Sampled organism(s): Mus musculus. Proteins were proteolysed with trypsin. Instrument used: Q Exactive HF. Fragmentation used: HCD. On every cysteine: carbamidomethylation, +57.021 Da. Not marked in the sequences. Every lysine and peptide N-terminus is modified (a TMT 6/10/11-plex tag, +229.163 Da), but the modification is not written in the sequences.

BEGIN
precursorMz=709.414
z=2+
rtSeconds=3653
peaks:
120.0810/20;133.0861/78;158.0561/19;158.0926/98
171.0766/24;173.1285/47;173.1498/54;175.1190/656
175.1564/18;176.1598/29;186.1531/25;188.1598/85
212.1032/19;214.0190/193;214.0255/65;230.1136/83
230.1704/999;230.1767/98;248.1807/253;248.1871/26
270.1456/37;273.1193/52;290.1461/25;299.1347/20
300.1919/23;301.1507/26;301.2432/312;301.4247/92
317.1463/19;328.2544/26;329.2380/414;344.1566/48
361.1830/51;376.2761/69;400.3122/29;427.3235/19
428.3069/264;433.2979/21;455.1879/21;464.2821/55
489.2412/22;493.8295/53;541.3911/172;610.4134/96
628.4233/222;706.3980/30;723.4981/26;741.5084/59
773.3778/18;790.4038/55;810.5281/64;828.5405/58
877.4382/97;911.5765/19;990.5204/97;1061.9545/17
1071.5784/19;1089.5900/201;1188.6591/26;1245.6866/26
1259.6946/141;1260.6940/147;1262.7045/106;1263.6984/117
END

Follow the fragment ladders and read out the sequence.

For the precursor at m/z 709.414 in charge state 2+, the neutral mass is 1416.813 Da.

We read the y series from the C-terminus, starting from water plus a proton (19.018):
y1 175.1190: +156.1012 = R
y2 290.1461: +115.0271 = D
y3 361.1830: +71.0369 = A
y4 489.2412: +128.0582 = Q
y(n) 790.4038: +301.1626 = a gap, not read here
y(n) 877.4382: +87.0344 = S
y(n) 990.5204: +113.0822 = L/I
y(n) 1089.5900: +99.0696 = V
Going from the last y ion to the whole peptide (MH+): 328.23 = V with the terminal +229.16

b series | from N-terminus | start H+ (1.007):
b1 329.2380: +328.2307 = V with the terminal +229.16
b2 428.3069: +99.0689 = V
b3 541.3911: +113.0842 = L/I
b4 628.4233: +87.0322 = S
b5 741.5084: +113.0851 = L/I
b6 828.5405: +87.0321 = S

Between the cleavages of b 828.5405 and y 489.2412, by the precursor mass: 101.05 = T

The peptide in the match is VVLSLSTQADR, at 1416.814 Da by calculation. The masses do not tell L from I, so that choice is not read from the ladders.

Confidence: 99%
Peak annotations: {"y1-17": 158.09, "y1": 175.12, "internal TQ-18": 212.10, "internal TQ": 230.11, "intact tag": 230.17, "y2-17": 273.12, "y2": 290.15, "internal STQ-18": 299.13, "internal VLS": 300.19, "internal TQA": 301.15, "a1": 301.24, "internal STQ": 317.15, "b1": 329.24, "y3-17": 344.16, "y3": 361.18, "a2": 400.31, "b2": 428.31, "y4": 489.24, "b3": 541.39, "b4-18": 610.41, "b4": 628.42, "b5-18": 723.50, "b5": 741.51, "y7-17": 773.38, "y7": 790.40, "b6-18": 810.53, "b6": 828.54, "y8": 877.44, "b7-18": 911.58, "y9": 990.52, "y10-18": 1071.58, "y10": 1089.59}